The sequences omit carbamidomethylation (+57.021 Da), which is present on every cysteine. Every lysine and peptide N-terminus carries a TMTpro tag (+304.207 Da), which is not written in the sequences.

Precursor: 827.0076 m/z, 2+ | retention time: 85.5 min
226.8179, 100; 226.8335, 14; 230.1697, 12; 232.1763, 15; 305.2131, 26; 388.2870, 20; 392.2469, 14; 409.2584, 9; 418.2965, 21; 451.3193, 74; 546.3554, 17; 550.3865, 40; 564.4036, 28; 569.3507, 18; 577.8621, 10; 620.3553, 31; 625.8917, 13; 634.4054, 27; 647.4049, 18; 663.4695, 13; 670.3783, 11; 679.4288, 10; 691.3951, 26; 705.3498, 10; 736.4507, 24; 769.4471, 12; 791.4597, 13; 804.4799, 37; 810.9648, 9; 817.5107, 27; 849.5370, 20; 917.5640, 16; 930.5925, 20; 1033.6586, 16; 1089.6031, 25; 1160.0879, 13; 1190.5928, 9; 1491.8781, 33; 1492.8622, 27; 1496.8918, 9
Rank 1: SLDAIIGDIK (confidence 0.99)
Modifications: only the fixed ones; Elemental formula: C62[13C]14H131N13[15N]4O22; Theoretical neutral mass: 1652.0006 Da; Matched intensity: 39%; Protein's organism: Bdellovibrio bacteriovorus; Neutral mass: 1652.001 Da
Fragment annotation: 451.3193 -> y1; 564.4036 -> y2; 679.4288 -> y3; 736.4507 -> y4; 849.5370 -> y5; 1033.6586 -> y7; 392.2469 -> b1; 620.3553 -> b3; 691.3951 -> b4; 804.4799 -> b5; 917.5640 -> b6; 1089.6031 -> b8; 305.2131 -> intact tag

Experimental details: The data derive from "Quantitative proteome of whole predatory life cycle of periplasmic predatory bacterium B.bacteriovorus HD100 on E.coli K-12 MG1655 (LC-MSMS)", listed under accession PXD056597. The sample was prepared from Bdellovibrio bacteriovorus HD100. Conditions of this sample: strain: HD100 and K-12 MG1655; material: cell pellet; genotype: wild type; medium: Ca/HEPES buffer. Peptides were produced with trypsin as the protease. The mass spectrometer used for acquisition was Orbitrap Fusion Lumos.